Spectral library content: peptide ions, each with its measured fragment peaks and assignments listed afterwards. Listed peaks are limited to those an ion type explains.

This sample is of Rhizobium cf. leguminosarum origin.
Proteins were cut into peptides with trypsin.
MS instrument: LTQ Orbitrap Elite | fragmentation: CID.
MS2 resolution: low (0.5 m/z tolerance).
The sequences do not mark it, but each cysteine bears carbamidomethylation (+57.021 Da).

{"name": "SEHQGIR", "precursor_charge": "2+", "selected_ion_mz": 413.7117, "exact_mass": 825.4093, "mz_array": [288.01, 305.56, 335.97, 345.01, 353.88, 404.37, 473.10, 481.95, 610.19, 652.22], "intensity_array": [16, 100, 16, 16, 7, 16, 30, 7, 34, 4], "ion": ["y2", "y5++", "b3-H2O", "y3", "b3", "parent-H2O++", "y4", "b4", "y5", "b6"]}
Estimated confidence: 0.95

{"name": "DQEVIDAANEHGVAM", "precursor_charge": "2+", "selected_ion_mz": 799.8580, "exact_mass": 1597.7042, "mz_array": [243.93, 372.92, 444.02, 455.01, 472.01, 557.15, 567.05, 585.17, 640.16, 689.69, 700.10, 725.26, 757.19, 758.24, 771.28, 790.64, 828.27, 842.22, 899.22, 900.20, 1014.31, 1015.31, 1127.38, 1128.27, 1226.39, 1227.52, 1355.54, 1378.47, 1379.48], "intensity_array": [8, 20, 11, 8, 38, 19, 7, 26, 9, 29, 9, 50, 43, 13, 15, 9, 24, 20, 20, 6, 100, 38, 52, 17, 17, 7, 12, 31, 21], "ion": ["b2", "b3", "a4", "b4-NH3", "b4", "a5", "b5-H2O", "b5", "b12++", "b13++", "b6", "b14++", "y7", "y7 M+1", "b7", "parent-H2O++", "y8", "b8", "y9", "y9 M+1", "y10", "y10 M+1", "y11", "y11 M+1", "y12", "y12 M+1", "y13", "b13", "b13 M+1"]}
Estimated confidence: 0.99

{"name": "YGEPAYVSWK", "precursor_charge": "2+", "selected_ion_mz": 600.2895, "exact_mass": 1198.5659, "mz_array": [220.92, 322.08, 350.02, 350.99, 420.11, 421.28, 425.60, 518.24, 518.76, 519.19, 520.26, 591.14, 681.20, 682.35, 683.28, 753.37, 780.33, 781.36, 849.50, 850.49, 851.39, 979.50, 980.51, 1036.52, 1037.55], "intensity_array": [17, 4, 31, 5, 15, 2, 16, 4, 2, 14, 3, 12, 5, 6, 2, 4, 10, 3, 3, 100, 42, 6, 3, 9, 3], "ion": ["b2", "a3", "b3", "b3 M+1", "y3", "y3 M+1", "y7++", "b5", "y9++", "y4", "y4 M+1", "parent-H2O++", "b6", "y5", "y5 M+1", "y6", "b7", "b7 M+1", "b8-H2O", "y7", "y7 M+1", "y8", "y8 M+1", "y9", "y9 M+1"]}
Estimated confidence: 0.99

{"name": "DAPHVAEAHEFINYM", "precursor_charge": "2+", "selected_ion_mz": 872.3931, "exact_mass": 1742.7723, "mz_array": [520.10, 716.21, 720.13, 779.26, 791.43, 797.83, 814.79, 863.32, 928.32, 953.32, 1057.44, 1058.48, 1153.41, 1204.48, 1224.47, 1225.59, 1317.56, 1318.56, 1431.56], "intensity_array": [10, 95, 6, 34, 8, 100, 13, 10, 10, 10, 10, 7, 8, 12, 23, 7, 41, 24, 7], "ion": ["b5", "b13++", "b7", "y13++", "b8", "b14++", "y14++", "parent-H2O++", "b9", "y7", "b10", "b10 M+1", "y9", "b11", "y10", "y10 M+1", "b12", "b12 M+1", "b13"]}
Estimated confidence: 0.90
Not ruled out: DAPHVAEAHEFLNYM 0.05

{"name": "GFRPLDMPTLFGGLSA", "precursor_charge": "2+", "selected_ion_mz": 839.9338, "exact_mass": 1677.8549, "mz_array": [551.11, 664.09, 669.12, 686.18, 687.15, 752.03, 795.34, 811.28, 817.18, 818.09, 831.03, 862.31, 1015.34, 1128.38, 1129.37, 1275.47, 1332.46], "intensity_array": [13, 14, 11, 39, 11, 100, 64, 14, 30, 14, 13, 27, 10, 33, 28, 35, 15], "ion": ["y6", "y7", "b6-NH3", "b6", "b6 M+1", "b14++", "b15++", "y15++", "b7", "b7 M+1", "parent-H2O++", "y9", "b9", "b10", "b10 M+1", "b11", "b12"]}
Estimated confidence: 0.99